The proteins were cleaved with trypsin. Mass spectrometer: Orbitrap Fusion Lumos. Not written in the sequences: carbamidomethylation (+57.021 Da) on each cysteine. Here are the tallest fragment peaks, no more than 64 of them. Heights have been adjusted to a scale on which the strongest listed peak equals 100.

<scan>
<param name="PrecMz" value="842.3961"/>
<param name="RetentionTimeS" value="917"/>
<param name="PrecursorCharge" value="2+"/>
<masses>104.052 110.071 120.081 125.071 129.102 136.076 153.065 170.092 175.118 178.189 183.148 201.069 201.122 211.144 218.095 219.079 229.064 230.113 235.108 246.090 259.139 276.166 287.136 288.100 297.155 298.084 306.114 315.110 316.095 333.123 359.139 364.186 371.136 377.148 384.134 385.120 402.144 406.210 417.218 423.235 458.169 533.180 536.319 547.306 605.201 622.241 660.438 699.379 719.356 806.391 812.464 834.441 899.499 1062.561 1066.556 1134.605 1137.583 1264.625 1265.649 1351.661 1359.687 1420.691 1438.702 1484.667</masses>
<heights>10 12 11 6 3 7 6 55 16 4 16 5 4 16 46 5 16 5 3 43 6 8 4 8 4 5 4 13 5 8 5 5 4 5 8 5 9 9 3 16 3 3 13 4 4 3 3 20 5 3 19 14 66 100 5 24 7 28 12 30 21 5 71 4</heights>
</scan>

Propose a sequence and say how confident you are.
1. NMSSMAYSLYLFTR	99%

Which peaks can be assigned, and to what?
y1 at 175.12, y2 at 276.17, y3 at 423.24, y4 at 536.32, y5 at 699.38, y6 at 812.46, y7 at 899.50, y8 at 1062.56, y11 at 1351.66, y12 at 1438.70, b2 at 246.09, b3 at 333.12, y2-NH3 at 259.14, y3-NH3 at 406.21, y12-H2O at 1420.69, b2-NH3 at 229.06, b3-H2O at 315.11, b3-NH3 at 316.10, b4-H2O at 402.14, b5-H2O at 533.18, b6-NH3 at 605.20, a2 at 218.10, int(MS-H2O) at 201.07, int(SL) at 201.12, int(MS) at 219.08, int(AY) at 235.11, int(MSS-H2O) at 288.10, int(MSS) at 306.11, int(YSL) at 364.19, int(SSMA) at 377.15, imm M at 104.05, imm F at 120.08, imm Y at 136.08

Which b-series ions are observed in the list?
b2 and b3.

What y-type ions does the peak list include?
y1, y2, y3, y4, y5, y6, y7, y8, y11 and y12.

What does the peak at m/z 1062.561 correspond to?
The peak at m/z 1062.561 comes from y8, that is, the last 8 residues (YSLYLFTR), charge 1+.